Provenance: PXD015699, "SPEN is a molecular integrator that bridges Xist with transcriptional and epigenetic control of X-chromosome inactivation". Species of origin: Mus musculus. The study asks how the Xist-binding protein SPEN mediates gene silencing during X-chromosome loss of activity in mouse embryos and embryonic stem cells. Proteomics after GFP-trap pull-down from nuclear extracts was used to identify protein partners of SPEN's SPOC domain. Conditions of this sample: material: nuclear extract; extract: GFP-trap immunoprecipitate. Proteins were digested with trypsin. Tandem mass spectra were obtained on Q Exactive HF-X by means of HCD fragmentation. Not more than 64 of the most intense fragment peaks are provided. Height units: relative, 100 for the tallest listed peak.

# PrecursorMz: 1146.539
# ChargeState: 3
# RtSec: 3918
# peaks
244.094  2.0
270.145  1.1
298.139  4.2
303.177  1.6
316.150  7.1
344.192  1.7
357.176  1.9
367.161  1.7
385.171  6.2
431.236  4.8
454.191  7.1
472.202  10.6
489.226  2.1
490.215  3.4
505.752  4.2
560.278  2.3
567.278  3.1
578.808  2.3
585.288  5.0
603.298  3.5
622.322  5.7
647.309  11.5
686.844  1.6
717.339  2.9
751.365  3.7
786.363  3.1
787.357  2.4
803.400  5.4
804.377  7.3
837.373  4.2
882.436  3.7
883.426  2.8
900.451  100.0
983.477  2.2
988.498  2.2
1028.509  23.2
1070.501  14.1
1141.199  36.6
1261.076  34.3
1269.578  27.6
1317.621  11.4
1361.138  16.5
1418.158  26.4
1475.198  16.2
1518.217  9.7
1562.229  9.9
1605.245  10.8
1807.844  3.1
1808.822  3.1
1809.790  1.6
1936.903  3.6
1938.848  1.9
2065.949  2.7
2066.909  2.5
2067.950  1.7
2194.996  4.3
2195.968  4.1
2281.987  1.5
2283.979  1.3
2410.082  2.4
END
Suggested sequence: DISSSLNSLADSNAREFEEESKQPGVSEQQR
Match confidence: high
Mods: none
Formula: C140H225N43O58
Monoisotopic mass: 3436.5979 Da
Explained intensity: 78%
Protein: Metastasis-associated protein MTA2 (Mta2, Q9R190)
Protein positions: 50-80
Protein's organism: Mus musculus
Neutral mass: 3436.595 Da
Order taken from the database: D1-I2, D11-F17, G25-V26, Q30-R31
Identified fragments:
  298.139 b3-H2O
  303.177 y2
  316.150 b3
  344.192 int(SKQ)
  385.171 b4-H2O
  431.236 y3
  472.202 b5-H2O
  490.215 b5
  505.752 y9-H2O^2
  560.278 y4
  578.808 y10^2
  585.288 b6-H2O
  603.298 b6
  622.322 y11^2
  647.309 y5
  686.844 y12^2
  717.339 b7
  751.365 y13^2
  786.363 b8-H2O
  803.400 y7
  804.377 b8
  882.436 y8-H2O
  883.426 y8-NH3
  900.451 y8
  988.498 b10
  1028.509 y9
  1070.501 y29^3
  1261.076 y22^2
  1269.578 b23^2
  1317.621 y23^2
  1361.138 y24^2
  1418.158 y25^2
  1518.217 y27^2
  1605.245 y29^2
  1807.844 b17
  1936.903 b18
  2281.987 b21
  2410.082 b22